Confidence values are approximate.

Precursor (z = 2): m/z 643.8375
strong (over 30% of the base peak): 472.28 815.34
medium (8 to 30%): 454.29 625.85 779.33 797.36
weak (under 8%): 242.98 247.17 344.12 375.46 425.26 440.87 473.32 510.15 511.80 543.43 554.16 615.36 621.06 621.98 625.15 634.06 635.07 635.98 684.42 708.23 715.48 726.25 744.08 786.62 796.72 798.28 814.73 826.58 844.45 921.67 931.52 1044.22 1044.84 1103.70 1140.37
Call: ELLSEATAPPMK
Posterior probability: 99%
Other possibilities: none found
Modified residues: none
Calculated mass: 1285.6588 Da
Explained intensity: 71%
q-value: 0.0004
Residues whose order the peaks leave open: E1-L3, A6-T7, P10-K12
Matched peaks:
y_3	375.46
y_4-H2O	454.29
y_4	472.28
y_4 M+1	473.32
y_5	543.43
b_6-H2O	625.15
p-H2O 2+	635.07
y_7	715.48
b_7-H2O	726.25
b_8-H2O	797.36
b_8-H2O M+1	798.28
b_8	815.34
y_8	844.45
y_9	931.52

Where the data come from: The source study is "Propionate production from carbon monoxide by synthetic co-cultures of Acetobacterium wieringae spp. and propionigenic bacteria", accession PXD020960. The study covers Acetobacterium wieringae and Anaerotignum neopropionicum DSM 3847. Experimental condition: strain: Acetobacterium wieringae strain JM + Anaerotignum neopropionicum DSM 3847; material: cell pellet; treatment: carbon monoxide with 20 mM acetate; medium: basal medium with 1 mM formate, 0.1 g/L yeast extract, 20 mM acetate, CO/N2/CO2 (50:30:20) headspace; time: day 15; extract: SDS lysate, in-gel trypsin digest; fraction: gel slice 1. Protein cleavage by trypsin. Measured on LTQ Orbitrap (CID). MS2 resolution: low (0.5 m/z tolerance).